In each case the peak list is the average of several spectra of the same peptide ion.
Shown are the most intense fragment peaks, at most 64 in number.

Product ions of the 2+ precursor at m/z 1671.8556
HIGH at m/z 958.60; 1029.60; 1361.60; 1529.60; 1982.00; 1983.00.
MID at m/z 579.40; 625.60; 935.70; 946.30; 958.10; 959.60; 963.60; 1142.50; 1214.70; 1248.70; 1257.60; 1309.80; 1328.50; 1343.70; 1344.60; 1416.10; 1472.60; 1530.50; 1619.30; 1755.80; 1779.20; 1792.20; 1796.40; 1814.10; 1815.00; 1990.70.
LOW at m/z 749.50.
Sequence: ASQNTLNAYGPMLPELLGGSADLAPSNLTIWK
Conf.: 0.90
Modified residues: none
Monoisotopic mass: 3341.6966 Da
Share of listed intensity explained: 79%
Residues the ladder does not order: A1-Y9, G10-M12, P14-E15, G19-S20, P25-K32
Assignments: 946.30: b9-17; 958.60: y8; 959.60: y8 13C; 963.60: b9; 1029.60: y9; 1142.50: y10; 1248.70: b12; 1257.60: y11; 1328.50: y12; 1343.70: b13-18; 1361.60: b13; 1472.60: y14; 1529.60: y15; 1530.50: y15 13C; 1755.80: y17; 1814.10: b17; 1815.00: b17 13C; 1982.00: y19; 1983.00: y19 13C

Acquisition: organism=Escherichia coli. Fragmentation = CID. Fragment tolerance: 0.5 m/z.